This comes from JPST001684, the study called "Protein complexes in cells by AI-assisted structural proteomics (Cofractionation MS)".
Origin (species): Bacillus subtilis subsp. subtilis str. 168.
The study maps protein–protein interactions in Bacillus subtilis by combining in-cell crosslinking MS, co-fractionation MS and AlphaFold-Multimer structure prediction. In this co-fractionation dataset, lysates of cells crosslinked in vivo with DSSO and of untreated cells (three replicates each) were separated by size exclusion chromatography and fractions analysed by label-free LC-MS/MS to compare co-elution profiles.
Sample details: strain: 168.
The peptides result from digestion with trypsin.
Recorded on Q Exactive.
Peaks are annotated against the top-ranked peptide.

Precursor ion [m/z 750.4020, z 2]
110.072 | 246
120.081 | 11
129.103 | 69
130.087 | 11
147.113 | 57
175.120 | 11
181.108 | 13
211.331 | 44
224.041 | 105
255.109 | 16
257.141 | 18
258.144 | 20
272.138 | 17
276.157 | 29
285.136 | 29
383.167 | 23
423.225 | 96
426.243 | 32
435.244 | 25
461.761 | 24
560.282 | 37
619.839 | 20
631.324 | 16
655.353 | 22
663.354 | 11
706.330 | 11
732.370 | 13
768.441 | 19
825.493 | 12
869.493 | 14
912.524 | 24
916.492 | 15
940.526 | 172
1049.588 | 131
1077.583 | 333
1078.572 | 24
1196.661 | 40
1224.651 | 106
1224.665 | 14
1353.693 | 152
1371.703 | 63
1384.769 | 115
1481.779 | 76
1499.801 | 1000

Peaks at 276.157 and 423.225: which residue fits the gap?
gap=147.068; residue=phenylalanine (F); residue mass=147.068

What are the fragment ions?
p at 1499.801, b10 at 1077.583, imm. H at 110.072, b9 at 940.526, b12 at 1353.693, a10 at 1049.588, y12 at 1384.769, b11 at 1224.651, y3 at 423.225, y1-H2O at 129.103, y1 at 147.113, a11 at 1196.661, y4 at 560.282, b8-H2O^2 at 426.243, int. HF at 285.136, y2 at 276.157, b8^2 at 435.244, b9-H2O^2 at 461.761, a9 at 912.524, b3-NH3 at 383.167, b6 at 655.353, y2-H2O at 258.144, b7 at 768.441, int. HF-CO at 257.141, b2 at 272.138, b2-NH3 at 255.109, y5 at 631.324, y8 at 916.492, b8 at 869.493, y6 at 732.370, y1-NH3 at 130.087, imm. F at 120.081

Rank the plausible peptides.
DRQIAALTAHFEK
Confidence: very strong

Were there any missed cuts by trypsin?
The enzyme failed to cut after R2, giving a count of 1.

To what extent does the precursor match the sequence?
The computed m/z is 750.4019; the error is therefore +0.1 ppm.